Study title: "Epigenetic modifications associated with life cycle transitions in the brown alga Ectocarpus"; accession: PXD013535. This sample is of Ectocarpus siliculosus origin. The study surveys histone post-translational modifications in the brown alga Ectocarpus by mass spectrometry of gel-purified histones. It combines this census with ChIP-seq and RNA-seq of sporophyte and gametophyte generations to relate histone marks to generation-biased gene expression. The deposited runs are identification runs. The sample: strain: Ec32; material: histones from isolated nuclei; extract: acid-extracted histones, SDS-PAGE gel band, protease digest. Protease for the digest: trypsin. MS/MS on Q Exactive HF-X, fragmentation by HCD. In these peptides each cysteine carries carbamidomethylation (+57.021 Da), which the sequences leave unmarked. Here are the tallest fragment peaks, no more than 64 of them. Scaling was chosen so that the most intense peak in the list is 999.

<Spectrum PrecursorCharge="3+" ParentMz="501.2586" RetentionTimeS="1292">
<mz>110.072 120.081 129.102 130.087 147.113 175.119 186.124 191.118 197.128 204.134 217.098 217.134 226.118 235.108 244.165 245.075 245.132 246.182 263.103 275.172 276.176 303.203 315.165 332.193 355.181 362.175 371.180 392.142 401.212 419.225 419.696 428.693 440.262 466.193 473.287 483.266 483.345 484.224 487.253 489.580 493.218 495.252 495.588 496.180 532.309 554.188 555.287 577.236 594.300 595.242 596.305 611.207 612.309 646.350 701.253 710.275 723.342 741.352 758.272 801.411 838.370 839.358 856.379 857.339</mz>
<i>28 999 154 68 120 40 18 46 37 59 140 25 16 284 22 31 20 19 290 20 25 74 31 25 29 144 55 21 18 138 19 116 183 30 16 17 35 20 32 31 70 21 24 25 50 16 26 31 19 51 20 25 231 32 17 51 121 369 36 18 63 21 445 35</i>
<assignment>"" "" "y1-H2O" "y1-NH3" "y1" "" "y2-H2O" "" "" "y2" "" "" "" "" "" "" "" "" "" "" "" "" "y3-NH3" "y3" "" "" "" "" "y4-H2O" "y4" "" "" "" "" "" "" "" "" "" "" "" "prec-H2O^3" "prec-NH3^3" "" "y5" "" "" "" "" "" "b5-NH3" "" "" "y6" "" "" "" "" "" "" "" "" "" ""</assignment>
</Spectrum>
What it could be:
- QLKENENNLSQGK - 0.90
PTMs: none
Monoisotopic mass: 1500.7532 Da
Precursor mass error: +0.5 ppm
Explained intensity: 15%
Bond coverage: 6 of 12
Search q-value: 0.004
Protein: Chaperone protein DnaK (dnaK, D1J774)
Position in protein: 548-560
Order taken from the database: Q1-N7
Another precursor seems to contribute: FDEGDHGVK, 2+, precursor 502.23. Ions: y2 246.182, b2 263.103, y3 303.203, b3 392.142, y4 440.262, y5 555.287, y6 612.309, b6 701.253, y7 741.352, b7 758.272, y8 856.379, b8 857.339